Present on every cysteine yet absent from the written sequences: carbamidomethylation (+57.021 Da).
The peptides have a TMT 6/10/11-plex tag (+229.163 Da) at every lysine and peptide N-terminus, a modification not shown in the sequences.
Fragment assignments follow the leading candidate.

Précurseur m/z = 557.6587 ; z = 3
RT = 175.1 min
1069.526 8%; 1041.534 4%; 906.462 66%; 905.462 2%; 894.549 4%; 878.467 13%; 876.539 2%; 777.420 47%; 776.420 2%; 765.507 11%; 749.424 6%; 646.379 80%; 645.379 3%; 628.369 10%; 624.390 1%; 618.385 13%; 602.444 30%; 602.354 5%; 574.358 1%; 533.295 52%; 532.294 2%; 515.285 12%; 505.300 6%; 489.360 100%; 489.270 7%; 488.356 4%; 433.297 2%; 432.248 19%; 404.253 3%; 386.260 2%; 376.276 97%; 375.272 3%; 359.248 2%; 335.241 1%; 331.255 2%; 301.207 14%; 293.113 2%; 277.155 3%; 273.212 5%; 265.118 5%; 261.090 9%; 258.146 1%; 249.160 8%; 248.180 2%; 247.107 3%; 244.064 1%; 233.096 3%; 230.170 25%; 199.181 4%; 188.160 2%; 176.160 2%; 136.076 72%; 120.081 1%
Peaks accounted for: imm Y at 136.08; whole tag at 230.17; MT internal at 233.10; YL-CO internal at 249.16; ME internal at 261.09; EY-CO internal at 265.12; a1 at 273.21; YL internal at 277.16; EY internal at 293.11; b1 at 301.21; y1-NH3 at 359.25; y1 at 376.28; a2 at 404.25; b2 at 432.25; y2 at 489.36; a3 at 505.30; b3-H2O at 515.29; b3 at 533.30; y3 at 602.44; a4 at 618.39; b4-H2O at 628.37; b4 at 646.38; a5 at 749.42; y4 at 765.51; b5 at 777.42; y5-H2O at 876.54; a6 at 878.47; y5 at 894.55; b6 at 906.46; a7 at 1041.53; b7 at 1069.53
Candidates, best first:
1) AMTLMEYLIK, almost certain, 99%
PTMs: only the fixed ones
Backbone bonds with an ion: 9 of 9
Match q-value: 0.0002
Organism: Homo sapiens
Precursor neutral mass: 1669.954 Da

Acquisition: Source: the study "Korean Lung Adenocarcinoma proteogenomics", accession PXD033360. The origin of the sample is Homo sapiens. The proteins underwent trypsin digestion. Instrument: Q Exactive; fragmentation: HCD.